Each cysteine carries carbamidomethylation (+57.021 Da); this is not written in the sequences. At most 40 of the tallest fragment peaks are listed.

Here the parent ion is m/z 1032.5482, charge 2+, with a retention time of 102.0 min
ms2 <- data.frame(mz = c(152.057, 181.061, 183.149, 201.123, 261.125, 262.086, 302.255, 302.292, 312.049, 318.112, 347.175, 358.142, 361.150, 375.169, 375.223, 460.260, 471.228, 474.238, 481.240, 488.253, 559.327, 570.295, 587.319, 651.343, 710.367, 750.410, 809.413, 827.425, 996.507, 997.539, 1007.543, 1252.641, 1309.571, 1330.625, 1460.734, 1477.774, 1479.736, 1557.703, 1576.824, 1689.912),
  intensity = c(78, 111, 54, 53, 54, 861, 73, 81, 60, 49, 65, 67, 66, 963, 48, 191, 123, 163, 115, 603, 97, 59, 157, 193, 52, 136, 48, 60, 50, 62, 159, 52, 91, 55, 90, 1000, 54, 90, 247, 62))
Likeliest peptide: NM[Oxidation]LIVPEMIGSIVGIYNGK
Assignment confidence: fairly high
Other candidates: none
Chemical formula: C92H154N22O27S2
Precursor mass error: +1.1 ppm
Bonds covered: 8 of 18
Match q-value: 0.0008
Protein: Ribosomal protein S15 (Esi_0033_0018, D7FXQ7)
Protein positions: 53-71
Protein's organism: Ectocarpus siliculosus
Precursor neutral mass: 2063.082 Da
Residues the ladder does not order: N1-M2, P6-I9, G10-I12, G14-I15, Y16-K19
Fragment annotation: SI internal = 201.12; M[Oxidation]L internal = 261.13; b2 = 262.09; a3 = 347.18; b3-NH3 = 358.14; b3 = 375.17; a4 = 460.26; b4-NH3 = 471.23; y4 = 481.24; b4 = 488.25; a5 = 559.33; b5-NH3 = 570.30; b5 = 587.32; y6 = 651.34; y7 = 750.41; y10 = 1007.54; y14-NH3 = 1460.73; y14 = 1477.77; y15 = 1576.82; y16 = 1689.91

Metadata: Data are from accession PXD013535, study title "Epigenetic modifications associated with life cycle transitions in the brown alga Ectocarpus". The sample originates from Ectocarpus siliculosus. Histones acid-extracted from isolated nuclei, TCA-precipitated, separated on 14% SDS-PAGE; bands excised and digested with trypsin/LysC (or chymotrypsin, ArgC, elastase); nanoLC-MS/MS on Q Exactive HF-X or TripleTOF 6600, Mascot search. Experimental condition: strain: Ec32; material: histones from isolated nuclei; extract: acid-extracted histones, SDS-PAGE gel band, protease digest. Enzymatic digestion was performed using trypsin. Instrument and fragmentation method: Q Exactive HF-X, HCD.